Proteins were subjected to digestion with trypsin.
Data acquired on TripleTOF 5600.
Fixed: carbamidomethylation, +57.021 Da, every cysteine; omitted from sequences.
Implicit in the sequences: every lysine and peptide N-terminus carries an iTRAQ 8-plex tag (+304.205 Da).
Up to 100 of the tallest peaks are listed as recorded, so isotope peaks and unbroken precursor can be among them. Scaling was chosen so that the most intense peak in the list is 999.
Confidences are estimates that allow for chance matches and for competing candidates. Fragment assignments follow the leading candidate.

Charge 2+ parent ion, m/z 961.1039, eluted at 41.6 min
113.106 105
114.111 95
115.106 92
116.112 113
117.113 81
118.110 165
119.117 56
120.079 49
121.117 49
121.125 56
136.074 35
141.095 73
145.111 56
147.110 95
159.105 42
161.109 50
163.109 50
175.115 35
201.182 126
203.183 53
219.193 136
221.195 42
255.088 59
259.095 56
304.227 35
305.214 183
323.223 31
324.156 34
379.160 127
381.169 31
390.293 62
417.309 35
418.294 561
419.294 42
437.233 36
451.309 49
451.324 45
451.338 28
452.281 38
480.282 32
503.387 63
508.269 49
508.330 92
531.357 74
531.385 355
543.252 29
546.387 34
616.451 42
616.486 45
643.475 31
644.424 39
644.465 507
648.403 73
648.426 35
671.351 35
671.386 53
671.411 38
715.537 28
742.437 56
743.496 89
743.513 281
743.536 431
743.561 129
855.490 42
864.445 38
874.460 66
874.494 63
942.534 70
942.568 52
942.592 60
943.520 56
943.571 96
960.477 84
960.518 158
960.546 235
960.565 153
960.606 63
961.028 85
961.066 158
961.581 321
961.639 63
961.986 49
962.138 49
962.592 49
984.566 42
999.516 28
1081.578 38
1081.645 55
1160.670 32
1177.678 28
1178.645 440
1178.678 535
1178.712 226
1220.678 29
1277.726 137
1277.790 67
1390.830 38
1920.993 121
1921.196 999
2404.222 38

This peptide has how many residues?
Residue count: 12.

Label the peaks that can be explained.
113.106  tag reporter
114.111  tag reporter
115.106  tag reporter
116.112  tag reporter
117.113  tag reporter
118.110  tag reporter
119.117  tag reporter
121.117  tag reporter
136.074  imm Y
305.214  cleaved tag
324.156  internal PPE
418.294  b1
419.294  b1 isotope
451.324  y1
503.387  a2
508.330  y2
531.385  b2
644.465  b3
671.411  y3
715.537  a4
742.437  y4
743.536  b4
984.566  y6
1160.670  y8-H2O
1178.678  y8
1277.726  y9
1390.830  y10
1921.196  p

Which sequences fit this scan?
1) LLIVPPELAYGK (confident)

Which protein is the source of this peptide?
peptidylprolyl isomerase (Ahy_A02g005561, A0A445E752), residues 195 to 206.

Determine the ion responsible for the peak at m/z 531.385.
That peak, m/z 531.385, is b2: the first 2 residues (LL), charge 1+.

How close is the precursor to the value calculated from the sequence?
The theoretical value, m/z 961.1027, yields a relative error of +1.2 ppm.